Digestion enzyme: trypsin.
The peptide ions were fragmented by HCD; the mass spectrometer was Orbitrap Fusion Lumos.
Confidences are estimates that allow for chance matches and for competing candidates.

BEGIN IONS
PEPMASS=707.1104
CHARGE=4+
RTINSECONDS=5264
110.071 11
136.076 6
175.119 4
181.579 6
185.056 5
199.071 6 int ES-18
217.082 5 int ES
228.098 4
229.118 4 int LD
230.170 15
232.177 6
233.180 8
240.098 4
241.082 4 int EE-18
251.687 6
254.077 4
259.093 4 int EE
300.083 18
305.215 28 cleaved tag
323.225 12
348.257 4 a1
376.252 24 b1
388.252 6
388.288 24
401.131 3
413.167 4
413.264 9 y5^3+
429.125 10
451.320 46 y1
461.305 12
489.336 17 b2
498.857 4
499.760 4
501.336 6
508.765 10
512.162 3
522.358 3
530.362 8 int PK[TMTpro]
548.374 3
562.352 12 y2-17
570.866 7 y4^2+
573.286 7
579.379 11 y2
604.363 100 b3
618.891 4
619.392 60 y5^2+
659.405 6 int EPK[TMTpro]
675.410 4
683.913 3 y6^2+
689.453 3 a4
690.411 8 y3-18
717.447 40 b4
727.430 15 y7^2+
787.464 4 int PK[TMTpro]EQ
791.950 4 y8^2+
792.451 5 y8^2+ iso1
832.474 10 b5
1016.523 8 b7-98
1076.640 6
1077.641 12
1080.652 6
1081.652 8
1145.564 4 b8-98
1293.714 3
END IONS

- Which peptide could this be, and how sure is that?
  [TMTpro]-ALDIDS[Phospho]DEESEPK[TMTpro]EQK[TMTpro]
Confidence: very high, 99%
Next best: -

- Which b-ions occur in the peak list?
  b1, b2, b3, b4 and b5.

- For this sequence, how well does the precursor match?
  Calculation gives m/z 707.1123, hence an error of -2.7 ppm.